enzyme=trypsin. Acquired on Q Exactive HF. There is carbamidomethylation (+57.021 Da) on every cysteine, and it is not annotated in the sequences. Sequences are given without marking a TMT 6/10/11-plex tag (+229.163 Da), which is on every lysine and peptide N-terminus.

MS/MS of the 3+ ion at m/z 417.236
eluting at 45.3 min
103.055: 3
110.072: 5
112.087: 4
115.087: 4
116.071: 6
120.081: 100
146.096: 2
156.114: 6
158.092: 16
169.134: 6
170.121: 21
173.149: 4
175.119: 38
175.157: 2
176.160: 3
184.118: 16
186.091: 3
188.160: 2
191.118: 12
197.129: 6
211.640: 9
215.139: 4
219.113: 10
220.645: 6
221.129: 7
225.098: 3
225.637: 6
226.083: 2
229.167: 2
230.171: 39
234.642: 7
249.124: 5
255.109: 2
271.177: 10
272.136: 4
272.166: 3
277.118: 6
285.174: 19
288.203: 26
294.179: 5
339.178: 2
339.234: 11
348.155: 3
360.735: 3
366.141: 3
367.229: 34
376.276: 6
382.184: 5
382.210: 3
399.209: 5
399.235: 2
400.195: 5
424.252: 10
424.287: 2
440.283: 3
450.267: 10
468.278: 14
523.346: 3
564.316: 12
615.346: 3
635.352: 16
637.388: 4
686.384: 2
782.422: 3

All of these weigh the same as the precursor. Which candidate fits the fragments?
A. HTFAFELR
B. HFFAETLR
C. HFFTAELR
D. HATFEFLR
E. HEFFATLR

Pick A, HTFAFELR.

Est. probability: 0.99
Peak annotations: 175.119 y1, 288.203 y2, 564.316 y4, 635.352 y5, 782.422 y6, 367.229 b1, 184.118 b1++, 468.278 b2, 234.642 b2++, 615.346 b3, 686.384 b4, 158.092 y1-NH3, 271.177 y2-NH3, 399.235 y3-H2O, 450.267 b2-H2O, 225.637 b2-H2O++, 339.234 a1, 440.283 a2, 191.118 int(FA-CO), 219.113 int(FA), 221.129 int(TF-CO), 249.124 int(TF), 277.118 int(FE), 348.155 int(AFE), 110.072 imm. H, 112.087 imm. R-NH3, 120.081 imm. F, 230.171 whole tag